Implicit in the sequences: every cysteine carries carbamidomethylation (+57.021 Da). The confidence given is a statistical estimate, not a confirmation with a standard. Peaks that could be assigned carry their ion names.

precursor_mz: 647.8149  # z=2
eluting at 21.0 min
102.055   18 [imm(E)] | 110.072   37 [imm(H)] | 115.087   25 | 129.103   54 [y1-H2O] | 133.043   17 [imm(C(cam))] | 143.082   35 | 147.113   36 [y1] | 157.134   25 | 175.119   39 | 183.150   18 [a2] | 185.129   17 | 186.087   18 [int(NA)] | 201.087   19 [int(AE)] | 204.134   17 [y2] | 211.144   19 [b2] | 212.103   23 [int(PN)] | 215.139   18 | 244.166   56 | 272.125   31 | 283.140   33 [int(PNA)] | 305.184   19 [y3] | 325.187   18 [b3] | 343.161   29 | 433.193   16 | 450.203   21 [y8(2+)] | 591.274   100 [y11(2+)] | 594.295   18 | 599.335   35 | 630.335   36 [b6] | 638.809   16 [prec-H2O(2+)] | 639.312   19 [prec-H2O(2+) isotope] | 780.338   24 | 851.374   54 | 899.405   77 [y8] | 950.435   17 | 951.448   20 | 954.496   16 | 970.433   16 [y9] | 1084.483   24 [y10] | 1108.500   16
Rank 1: LPNAPHCAETGK
How sure: very high
Other possibilities: none in contention
PTMs: only the fixed ones; Molecular formula: C54H87N17O18S; Error: +1.3 ppm; Matched intensity: 57%; Cleavages seen: 8 of 11; Measured neutral mass: 1293.615 Da; Residues the ladder does not order: P5-H6, C7-E9

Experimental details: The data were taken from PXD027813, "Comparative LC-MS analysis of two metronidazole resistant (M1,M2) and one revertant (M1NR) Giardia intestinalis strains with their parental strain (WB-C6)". Source species: Giardia lamblia ATCC 50803. The sample: material: trophozoite cells; medium: TYI-S-33; strain: WB-C6; genotype: parental, metronidazole sensitive. Enzyme used for proteolysis: trypsin. Instrument = Q Exactive Plus; fragmentation = HCD.